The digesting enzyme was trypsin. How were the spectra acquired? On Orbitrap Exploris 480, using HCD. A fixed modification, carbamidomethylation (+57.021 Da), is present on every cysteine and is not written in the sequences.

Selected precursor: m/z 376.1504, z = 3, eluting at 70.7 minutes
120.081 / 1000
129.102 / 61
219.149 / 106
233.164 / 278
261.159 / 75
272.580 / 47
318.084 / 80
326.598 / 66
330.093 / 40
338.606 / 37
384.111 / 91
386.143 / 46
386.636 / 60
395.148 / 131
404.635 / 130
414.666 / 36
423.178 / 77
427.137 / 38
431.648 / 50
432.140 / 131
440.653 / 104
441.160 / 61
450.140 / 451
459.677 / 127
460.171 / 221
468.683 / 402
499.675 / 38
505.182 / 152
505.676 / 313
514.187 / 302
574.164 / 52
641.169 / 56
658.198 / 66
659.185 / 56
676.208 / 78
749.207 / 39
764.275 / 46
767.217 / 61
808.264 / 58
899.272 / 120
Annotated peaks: 767.22: y5, 384.11: y5 2+, 440.65: y6 2+ +L, 514.19: y7 2+ +F, 129.10: y1-H2O, 749.21: y5-H2O, 431.65: y6-H2O 2+, 432.14: y6-NH3 2+, 505.18: y7-H2O 2+, 505.68: y7-NH3 2+, 219.15: a2, 233.16: internal FL-CO, 261.16: internal FL, 574.16: internal FLD(+37.95)C, 120.08: Imm-F
Assignment: VFLDCFCK plus a calcium ion in place of two protons (+37.947 Da), site not determined (confidence 0.35)